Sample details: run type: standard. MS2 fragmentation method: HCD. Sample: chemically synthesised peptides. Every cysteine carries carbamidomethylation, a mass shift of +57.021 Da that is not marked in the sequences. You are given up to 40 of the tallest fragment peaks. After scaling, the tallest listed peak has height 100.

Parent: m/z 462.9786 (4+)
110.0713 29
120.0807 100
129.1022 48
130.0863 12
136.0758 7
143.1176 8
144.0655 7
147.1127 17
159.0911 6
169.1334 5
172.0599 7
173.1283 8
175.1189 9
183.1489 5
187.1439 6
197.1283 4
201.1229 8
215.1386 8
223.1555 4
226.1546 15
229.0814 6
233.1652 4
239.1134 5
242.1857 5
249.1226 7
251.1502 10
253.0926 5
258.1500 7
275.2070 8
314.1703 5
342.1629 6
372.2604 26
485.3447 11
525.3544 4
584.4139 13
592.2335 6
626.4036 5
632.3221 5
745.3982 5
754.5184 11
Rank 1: FEDLHDMTSFTHLKK
Confidence in the match: 0.90
Elemental formula: C83H125N21O25S
Error: -1.3 ppm
Matched intensity: 49%
Bonds covered: 4 of 14
Residues whose order the peaks leave open: F1-F10, H12-L13
Marked peaks: 110.0713 H immonium, 120.0807 F immonium, 129.1022 y1-H2O, 130.0863 y1-NH3, 147.1127 y1, 249.1226 a2, 275.2070 y2, 525.3544 y4, 626.4036 y5